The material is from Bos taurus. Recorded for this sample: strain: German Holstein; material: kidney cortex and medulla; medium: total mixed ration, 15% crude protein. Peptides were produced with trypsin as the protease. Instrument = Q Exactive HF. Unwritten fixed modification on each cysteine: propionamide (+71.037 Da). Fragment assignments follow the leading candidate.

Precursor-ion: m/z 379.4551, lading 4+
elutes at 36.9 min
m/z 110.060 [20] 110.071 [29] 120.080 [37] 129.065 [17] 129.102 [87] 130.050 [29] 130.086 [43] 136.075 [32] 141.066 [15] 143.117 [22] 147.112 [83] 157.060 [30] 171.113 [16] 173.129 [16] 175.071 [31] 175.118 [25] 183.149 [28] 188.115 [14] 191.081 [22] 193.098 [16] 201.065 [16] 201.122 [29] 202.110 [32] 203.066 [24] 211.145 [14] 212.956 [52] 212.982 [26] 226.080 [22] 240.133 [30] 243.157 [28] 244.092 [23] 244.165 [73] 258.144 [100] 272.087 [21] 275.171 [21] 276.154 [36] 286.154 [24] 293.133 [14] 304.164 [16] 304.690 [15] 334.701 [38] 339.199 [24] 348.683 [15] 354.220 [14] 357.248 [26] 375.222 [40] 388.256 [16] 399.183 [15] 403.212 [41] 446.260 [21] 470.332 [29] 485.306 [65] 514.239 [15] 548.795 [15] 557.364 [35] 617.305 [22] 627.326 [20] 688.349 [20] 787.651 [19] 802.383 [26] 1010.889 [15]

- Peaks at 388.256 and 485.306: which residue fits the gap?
  The gap is 97.050, which matches proline (P), residue mass 97.053.

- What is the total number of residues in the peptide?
  13 residues long.

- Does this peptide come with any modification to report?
  Yes, the peptide bears oxidation on M3.

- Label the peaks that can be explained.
  147.112  y1 +K
275.171  y2 +Q
388.256  y3 +I
485.306  y4 +P
243.157  y4 2+
403.212  b3 +RVM(+15.99)
202.110  b3 2+
617.305  b5 +VD
688.349  b6 +A
802.383  b7 +N
129.102  y1-H2O
130.086  y1-NH3
258.144  y2-NH3
120.080  b2-NH3 2+
375.222  a3
339.199  int(PIQ)

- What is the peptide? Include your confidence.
  RVM(+15.99)VDANEVPIQK (prob. 99%)